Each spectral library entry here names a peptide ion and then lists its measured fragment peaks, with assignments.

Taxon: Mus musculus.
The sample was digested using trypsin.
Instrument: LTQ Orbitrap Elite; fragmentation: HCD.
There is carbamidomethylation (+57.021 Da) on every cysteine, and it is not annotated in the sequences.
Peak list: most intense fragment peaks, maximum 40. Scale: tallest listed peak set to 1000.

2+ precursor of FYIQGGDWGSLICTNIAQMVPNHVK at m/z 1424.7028
m/z 136.076; height 47; ann Imm-Y
m/z 178.289; height 85
m/z 242.150; height 52; ann IQ internal
m/z 283.144; height 185; ann a2
m/z 311.139; height 285; ann b2
m/z 349.162; height 83; ann PNH internal
m/z 358.135; height 73; ann QGGD internal
m/z 383.240; height 96; ann y3
m/z 424.222; height 74; ann b3
m/z 448.231; height 129; ann VPNH internal
m/z 471.220; height 50
m/z 552.281; height 50; ann b4
m/z 577.310; height 123; ann y5-NH3
m/z 594.336; height 1000; ann y5
m/z 693.402; height 163; ann y6
m/z 781.352; height 64; ann b7
m/z 824.442; height 114; ann y7
m/z 935.468; height 57; ann y8-NH3
m/z 952.500; height 106; ann y8
m/z 1023.538; height 245; ann y9
m/z 1024.499; height 64
m/z 1093.477; height 47; ann b10-H2O
m/z 1111.493; height 48; ann b10
m/z 1136.617; height 75; ann y10
m/z 1149.065; height 53; ann y21²⁺
m/z 1204.577; height 57; ann y22-NH3²⁺
m/z 1206.558; height 54; ann b11-H2O
m/z 1213.590; height 70
m/z 1224.576; height 56; ann b11
m/z 1250.663; height 91; ann y11
m/z 1330.659; height 46
m/z 1337.652; height 58; ann b12
m/z 1351.703; height 110; ann y12
m/z 1415.709; height 146
m/z 1494.708; height 56; ann y13-NH3
m/z 1511.743; height 328; ann y13
m/z 1518.797; height 53
m/z 1624.827; height 159; ann y14
m/z 1737.908; height 60; ann y15
m/z 1881.966; height 122; ann y17
Certainty: very strong, 99%

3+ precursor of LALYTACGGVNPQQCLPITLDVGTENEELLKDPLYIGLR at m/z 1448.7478
m/z 175.119; height 87; ann y1
m/z 178.280; height 200
m/z 178.299; height 62
m/z 185.128; height 127; ann b2
m/z 298.213; height 138; ann b3
m/z 345.225; height 158; ann y3
m/z 354.177; height 109; ann PQQ internal
m/z 431.228; height 65
m/z 449.241; height 64; ann ALYT internal
m/z 452.287; height 61
m/z 458.310; height 93; ann y4
m/z 514.209; height 77; ann PQQC internal
m/z 621.371; height 79; ann y5
m/z 627.294; height 104; ann PQQCL internal
m/z 633.359; height 74; ann b6
m/z 831.510; height 1000; ann y7
m/z 837.445; height 73
m/z 907.436; height 68; ann b9
m/z 946.537; height 200; ann y8
m/z 980.523; height 150; ann y17²⁺
m/z 1006.503; height 80; ann b10
m/z 1030.054; height 93; ann y18²⁺
m/z 1074.630; height 134; ann y9
m/z 1087.563; height 91; ann y19²⁺
m/z 1088.074; height 140; ann y19²⁺ iso1
m/z 1120.544; height 107; ann b11
m/z 1144.614; height 70
m/z 1187.714; height 76; ann y10
m/z 1194.640; height 105; ann y21²⁺
m/z 1195.137; height 218; ann y21²⁺ iso1
m/z 1299.699; height 251; ann y23²⁺
m/z 1300.206; height 587; ann y23²⁺ iso1
m/z 1301.751; height 84
m/z 1356.751; height 98
m/z 1436.763; height 119
m/z 1492.284; height 73
m/z 1500.788; height 58
m/z 1612.844; height 110; ann y28²⁺
m/z 1613.345; height 397; ann y28²⁺ iso1
m/z 1670.365; height 171
Certainty: very strong, 99%

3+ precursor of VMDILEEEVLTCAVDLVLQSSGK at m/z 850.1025
m/z 120.081; height 243
m/z 129.102; height 290; ann y1-H2O
m/z 133.043; height 178; ann Imm-C(cam)
m/z 136.075; height 217
m/z 155.118; height 239
m/z 178.278; height 488
m/z 178.298; height 300
m/z 201.122; height 167; ann DI-CO internal
m/z 203.121; height 330; ann a2
m/z 204.134; height 175; ann y2
m/z 229.118; height 168; ann DI internal
m/z 231.117; height 162; ann b2
m/z 274.123; height 191
m/z 291.166; height 236; ann y3
m/z 346.143; height 409; ann b3
m/z 378.198; height 573; ann y4
m/z 437.186; height 197
m/z 459.229; height 240; ann b4
m/z 506.258; height 438; ann y5
m/z 572.310; height 158; ann b5
m/z 619.340; height 908; ann y6
m/z 650.335; height 157
m/z 701.353; height 286; ann b6
m/z 718.407; height 587; ann y7
m/z 720.377; height 161
m/z 737.367; height 247
m/z 808.405; height 285
m/z 831.492; height 294; ann y8
m/z 879.435; height 223
m/z 946.516; height 1000; ann y9
m/z 956.041; height 221
m/z 959.434; height 348; ann b8
m/z 980.489; height 367; ann y18-NH3²⁺
m/z 1013.098; height 169
m/z 1045.587; height 424; ann y10
m/z 1058.505; height 537; ann b9
m/z 1116.625; height 302; ann y11
m/z 1171.595; height 190; ann b10
m/z 1276.650; height 237; ann y12
m/z 1377.706; height 302; ann y13
Certainty: very strong, 99%

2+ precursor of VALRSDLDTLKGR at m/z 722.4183
m/z 129.102; height 394
m/z 136.076; height 61
m/z 143.118; height 125; ann a2
m/z 157.134; height 60; ann AL-CO internal
m/z 158.092; height 72; ann y1-NH3
m/z 171.113; height 192; ann b2
m/z 175.119; height 355; ann y1
m/z 178.287; height 231
m/z 185.128; height 77; ann AL internal
m/z 232.141; height 159; ann y2
m/z 242.187; height 55; ann LK internal
m/z 253.166; height 96
m/z 343.208; height 106; ann y3-NH3
m/z 360.235; height 93; ann y3
m/z 440.299; height 117; ann b4
m/z 557.346; height 69; ann y5-NH3
m/z 572.312; height 72; ann y10-NH3²⁺
m/z 574.368; height 936; ann y5
m/z 628.853; height 95; ann y11-NH3²⁺
m/z 642.359; height 467; ann b6
m/z 689.393; height 95; ann y6
m/z 692.400; height 73
m/z 700.406; height 121
m/z 704.900; height 98
m/z 713.415; height 374; ann p-H2O²⁺
m/z 713.907; height 715; ann p-NH3²⁺
m/z 802.479; height 408; ann y7
m/z 870.469; height 1000; ann b8
m/z 917.501; height 114; ann y8
m/z 971.518; height 124; ann b9
m/z 986.530; height 78; ann y9-H2O
m/z 1004.538; height 385; ann y9
m/z 1056.607; height 104; ann a10
m/z 1084.598; height 167; ann b10
m/z 1101.615; height 72
m/z 1143.618; height 73; ann y10-NH3
m/z 1212.693; height 72; ann b11
m/z 1256.709; height 82
m/z 1269.715; height 105; ann b12
m/z 1287.744; height 91
Certainty: very strong, 99%

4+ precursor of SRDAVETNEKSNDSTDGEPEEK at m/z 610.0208
m/z 129.102; height 182; ann y1-H2O
m/z 147.113; height 61; ann y1
m/z 217.082; height 77; ann TD internal
m/z 227.103; height 88; ann EP internal
m/z 251.143; height 147
m/z 251.630; height 145; ann y4²⁺
m/z 258.145; height 111; ann y2-H2O
m/z 276.156; height 197; ann y2
m/z 356.146; height 130; ann EPE internal
m/z 430.205; height 223; ann b4
m/z 476.884; height 63
m/z 501.279; height 72; ann a5
m/z 502.252; height 1000; ann y4
m/z 529.274; height 446; ann b5
m/z 539.577; height 77
m/z 551.969; height 83
m/z 587.677; height 64
m/z 590.092; height 66
m/z 596.513; height 92
m/z 596.763; height 128
m/z 597.014; height 107
m/z 601.016; height 364
m/z 601.269; height 383
m/z 658.316; height 450; ann b6
m/z 666.314; height 101; ann b12²⁺
m/z 688.315; height 571; ann y6
m/z 714.821; height 76; ann b13-H2O²⁺
m/z 715.321; height 103; ann b13-NH3²⁺
m/z 723.828; height 623; ann b13²⁺
m/z 758.337; height 195; ann b14-H2O²⁺
m/z 759.353; height 192
m/z 767.343; height 97; ann b14²⁺
m/z 785.332; height 68; ann y7-H2O
m/z 803.343; height 606; ann y7
m/z 826.947; height 72
m/z 827.448; height 128
m/z 873.402; height 101; ann b8
m/z 875.386; height 82; ann b16²⁺
m/z 904.390; height 237; ann y8
m/z 1002.449; height 148; ann b9
Certainty: very strong, 99%